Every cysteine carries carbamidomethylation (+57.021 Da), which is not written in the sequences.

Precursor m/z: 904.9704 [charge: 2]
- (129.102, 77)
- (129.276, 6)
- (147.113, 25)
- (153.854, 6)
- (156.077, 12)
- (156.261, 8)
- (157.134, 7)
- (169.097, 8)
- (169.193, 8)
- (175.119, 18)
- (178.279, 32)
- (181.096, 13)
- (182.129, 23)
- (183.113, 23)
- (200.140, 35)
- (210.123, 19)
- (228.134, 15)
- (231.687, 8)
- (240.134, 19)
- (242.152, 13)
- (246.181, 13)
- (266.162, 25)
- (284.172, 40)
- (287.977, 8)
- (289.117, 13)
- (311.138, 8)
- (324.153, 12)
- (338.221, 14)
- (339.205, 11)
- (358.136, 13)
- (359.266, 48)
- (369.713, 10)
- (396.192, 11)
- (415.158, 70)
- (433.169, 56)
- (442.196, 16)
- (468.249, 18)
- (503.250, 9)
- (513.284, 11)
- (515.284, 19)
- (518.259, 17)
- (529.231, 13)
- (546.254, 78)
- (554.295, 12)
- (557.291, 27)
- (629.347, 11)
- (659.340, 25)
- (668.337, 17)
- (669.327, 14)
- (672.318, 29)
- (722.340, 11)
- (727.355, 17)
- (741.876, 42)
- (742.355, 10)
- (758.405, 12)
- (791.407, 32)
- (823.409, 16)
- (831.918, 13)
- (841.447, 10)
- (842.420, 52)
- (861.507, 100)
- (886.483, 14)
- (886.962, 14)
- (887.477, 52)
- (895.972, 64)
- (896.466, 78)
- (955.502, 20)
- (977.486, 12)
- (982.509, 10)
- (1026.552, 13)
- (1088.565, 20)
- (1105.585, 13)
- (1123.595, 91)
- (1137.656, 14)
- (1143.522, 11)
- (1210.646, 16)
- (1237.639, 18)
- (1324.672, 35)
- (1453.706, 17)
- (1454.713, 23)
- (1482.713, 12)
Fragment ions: 147.11 y1, 284.17 y2, 557.29 y4, 672.32 y5, 842.42 y7, 955.50 y8, 1026.55 y9, 1123.60 y10, 1237.64 y11, 1324.67 y12, 1453.71 y13, 727.36 y13²⁺, 791.41 y14²⁺, 228.13 b2, 831.92 b15²⁺, 129.10 y1-H2O, 266.16 y2-H2O, 1105.59 y10-H2O, 210.12 b2-H2O, 338.22 b3-H2O, 339.21 b3-NH3, 468.25 b4-NH3, 554.30 b5-H2O, 668.34 b6-H2O, 669.33 b6-NH3, 823.41 b15-NH3²⁺, 200.14 a2, 895.97 prec-H2O²⁺, 896.47 prec-NH3²⁺, 242.15 internal-ALG, 1454.71 y13 isotope
Match: QVKESNPALGIDCLHK
How sure: 99%
Modifications: only the fixed ones
Elemental formula: C77H129N23O25S
Precursor error: +0.7 ppm
Explained intensity: 47%
Bond coverage: 12 of 15
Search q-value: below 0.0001
Protein: T-complex protein 1 subunit epsilon (Cct5, P80316)
Measured neutral mass: 1807.926 Da
Stretches of unproven order: Q1-V2, G10-I11, C13-L14

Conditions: Organism: Mus musculus. Digestion was done with trypsin. The peptide ions were fragmented by HCD; the mass spectrometer was LTQ Orbitrap Elite.